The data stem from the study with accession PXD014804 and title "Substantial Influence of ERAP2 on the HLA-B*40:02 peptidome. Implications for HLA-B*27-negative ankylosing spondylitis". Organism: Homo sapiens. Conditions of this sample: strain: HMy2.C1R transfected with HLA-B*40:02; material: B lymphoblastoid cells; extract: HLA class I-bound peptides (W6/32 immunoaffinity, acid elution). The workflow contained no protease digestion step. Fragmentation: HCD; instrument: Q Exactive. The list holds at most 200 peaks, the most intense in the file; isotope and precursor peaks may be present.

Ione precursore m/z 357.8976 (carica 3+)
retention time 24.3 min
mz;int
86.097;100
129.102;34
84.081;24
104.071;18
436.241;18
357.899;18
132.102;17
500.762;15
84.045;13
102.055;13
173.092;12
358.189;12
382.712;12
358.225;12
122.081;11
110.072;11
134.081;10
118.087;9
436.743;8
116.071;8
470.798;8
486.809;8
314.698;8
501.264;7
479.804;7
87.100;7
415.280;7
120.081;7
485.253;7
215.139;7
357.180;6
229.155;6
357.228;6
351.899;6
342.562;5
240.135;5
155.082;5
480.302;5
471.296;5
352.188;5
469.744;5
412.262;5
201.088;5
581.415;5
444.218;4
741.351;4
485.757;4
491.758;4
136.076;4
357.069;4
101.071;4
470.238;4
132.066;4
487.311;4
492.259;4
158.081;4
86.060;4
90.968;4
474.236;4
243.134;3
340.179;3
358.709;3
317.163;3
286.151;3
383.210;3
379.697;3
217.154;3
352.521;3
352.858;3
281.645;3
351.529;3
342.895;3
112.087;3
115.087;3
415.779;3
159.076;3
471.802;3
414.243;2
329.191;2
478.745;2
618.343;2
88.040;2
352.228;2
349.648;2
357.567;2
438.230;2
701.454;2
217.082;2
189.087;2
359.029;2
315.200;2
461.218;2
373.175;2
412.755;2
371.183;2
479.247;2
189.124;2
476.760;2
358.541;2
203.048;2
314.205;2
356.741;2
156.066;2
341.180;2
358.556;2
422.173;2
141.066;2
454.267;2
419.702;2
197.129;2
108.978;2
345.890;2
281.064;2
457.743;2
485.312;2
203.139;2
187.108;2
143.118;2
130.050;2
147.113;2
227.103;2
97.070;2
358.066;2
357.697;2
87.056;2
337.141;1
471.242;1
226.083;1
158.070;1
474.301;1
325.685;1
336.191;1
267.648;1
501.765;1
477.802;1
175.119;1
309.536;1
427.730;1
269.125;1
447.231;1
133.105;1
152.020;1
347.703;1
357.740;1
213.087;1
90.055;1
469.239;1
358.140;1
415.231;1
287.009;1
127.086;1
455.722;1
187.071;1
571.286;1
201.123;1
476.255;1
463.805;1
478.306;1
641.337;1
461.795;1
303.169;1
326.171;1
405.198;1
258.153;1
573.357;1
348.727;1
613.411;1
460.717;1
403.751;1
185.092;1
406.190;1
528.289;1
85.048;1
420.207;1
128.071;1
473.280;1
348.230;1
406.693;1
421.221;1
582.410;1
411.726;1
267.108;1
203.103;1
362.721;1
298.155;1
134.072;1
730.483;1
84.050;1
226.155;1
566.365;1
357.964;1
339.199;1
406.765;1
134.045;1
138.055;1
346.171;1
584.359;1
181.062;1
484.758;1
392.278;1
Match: LEKKVEKVV, 0.98
Mods: none
Molecular formula: C49H90N12O14
Mass error: +1.0 ppm
Share of listed intensity explained: 32%
Cleavages seen: 7 of 8
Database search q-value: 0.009
Fragment ions:
immonium E-H2O 84.045
immonium K-NH3 84.081
immonium E-H2O iso1 85.048
immonium L/I 86.097
immonium L/I iso1 87.100
immonium E 102.055
y1 118.087
a2 215.139
y2 217.154
b2 243.134
parent-H2O(3+) 351.899
parent-NH3(3+) 352.228
parent(3+) 357.899
y7-NH3(2+) 406.765
y7(2+) 415.280
y7(2+) iso1 415.779
y8-H2O(2+) 470.798
y8-H2O(2+) iso1 471.296
y8-H2O(2+) iso2 471.802
y4 474.301
b8(2+) 477.802
b8(2+) iso1 478.306
y8(2+) 479.804
y8(2+) iso1 480.302
int(EKKV) 485.312
y5 573.357
y6 701.454